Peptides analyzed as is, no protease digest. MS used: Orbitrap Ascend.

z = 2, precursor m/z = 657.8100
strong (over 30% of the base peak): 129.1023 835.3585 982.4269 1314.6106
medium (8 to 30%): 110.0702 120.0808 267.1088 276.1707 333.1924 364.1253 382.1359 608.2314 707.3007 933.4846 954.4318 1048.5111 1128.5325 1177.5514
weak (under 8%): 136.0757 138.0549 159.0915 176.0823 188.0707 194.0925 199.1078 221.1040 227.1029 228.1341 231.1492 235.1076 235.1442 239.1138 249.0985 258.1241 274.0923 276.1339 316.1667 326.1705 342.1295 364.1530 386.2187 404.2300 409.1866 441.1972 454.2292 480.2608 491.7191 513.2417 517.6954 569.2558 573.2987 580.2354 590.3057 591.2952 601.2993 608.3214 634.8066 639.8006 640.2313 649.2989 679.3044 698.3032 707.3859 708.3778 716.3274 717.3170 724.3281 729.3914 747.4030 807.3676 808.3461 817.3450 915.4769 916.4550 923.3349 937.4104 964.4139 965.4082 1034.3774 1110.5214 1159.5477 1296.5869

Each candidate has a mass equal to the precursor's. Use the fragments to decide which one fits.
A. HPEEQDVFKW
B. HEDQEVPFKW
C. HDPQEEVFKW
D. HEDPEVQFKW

Answer D: HEDPEVQFKW. Matched fragment ions of the b and y series: 7 for A, 11 for B, 8 for C and 15 for D.

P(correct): 99%
Annotation: 110.0702 Imm-H; 120.0808 Imm-F; 159.0915 Imm-W; 199.1078 internal-PE-CO; 227.1029 internal-PE; 228.1341 internal-VQ; 239.1138 a2; 249.0985 b2-H2O; 267.1088 b2; 276.1339 internal-QF; 276.1707 internal-FK; 316.1667 y2-NH3; 326.1705 internal-PEV; 333.1924 y2; 342.1295 internal-EDP; 364.1253 b3-H2O; 382.1359 b3; 404.2300 internal-QFK; 441.1972 internal-DPEV; 454.2292 internal-PEVQ; 480.2608 y3; 491.7191 b8^2; 580.2354 a5; 590.3057 y4-H2O; 591.2952 y4-NH3; 601.2993 internal-PEVQF; 608.2314 b5; 608.3214 y4; 649.2989 p-NH3^2; 679.3044 a6; 707.3007 b6; 707.3859 y5; 729.3914 internal-PEVQFK; 807.3676 a7; 817.3450 b7-H2O; 835.3585 b7; 915.4769 y7-H2O; 916.4550 y7-NH3; 933.4846 y7; 954.4318 a8; 964.4139 b8-H2O; 965.4082 b8-NH3; 982.4269 b8; 1048.5111 y8; 1110.5214 b9; 1159.5477 y9-H2O; 1177.5514 y9; 1314.6106 p